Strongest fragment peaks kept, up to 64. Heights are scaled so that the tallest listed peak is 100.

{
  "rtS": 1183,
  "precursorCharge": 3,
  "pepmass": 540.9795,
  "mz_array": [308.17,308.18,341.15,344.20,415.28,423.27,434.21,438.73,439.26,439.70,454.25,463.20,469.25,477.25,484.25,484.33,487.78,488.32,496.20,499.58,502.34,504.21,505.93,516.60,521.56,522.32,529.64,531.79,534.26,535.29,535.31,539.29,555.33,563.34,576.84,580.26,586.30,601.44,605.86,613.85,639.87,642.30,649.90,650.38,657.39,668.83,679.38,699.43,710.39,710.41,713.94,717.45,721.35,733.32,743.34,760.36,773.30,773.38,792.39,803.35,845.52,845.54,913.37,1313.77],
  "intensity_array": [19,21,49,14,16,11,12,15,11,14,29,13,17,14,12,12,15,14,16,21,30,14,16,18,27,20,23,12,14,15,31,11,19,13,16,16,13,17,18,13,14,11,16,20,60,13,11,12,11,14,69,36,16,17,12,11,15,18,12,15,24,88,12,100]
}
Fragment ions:
- y_4, 502.34
- y_7 +PFV, 845.52
- y_7^2, 423.27
- y_11, 1313.77
- y_11^2, 657.39
- y_12^2 +L, 713.94
- b_3 +GHL, 308.17
- y_4-H2O, 484.33
- prec-NH3^3, 535.31
- internal PEN, 341.15
- internal PENK, 469.25
- internal HLPE, 477.25
Ranked matches: {"GHLPENKPFVVK[+57.0215]AK": "35%"}
Measured neutral mass: 1619.917 Da

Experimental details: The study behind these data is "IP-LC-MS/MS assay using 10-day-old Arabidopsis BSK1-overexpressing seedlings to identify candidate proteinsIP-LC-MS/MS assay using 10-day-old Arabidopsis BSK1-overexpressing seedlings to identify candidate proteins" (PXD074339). Sample origin: Arabidopsis thaliana. The sample: material: seedlings; time: 10 days; extract: anti-GFP immunoprecipitation. Enzymatic digestion was performed using trypsin. Data were collected with CID fragmentation on timsTOF Pro.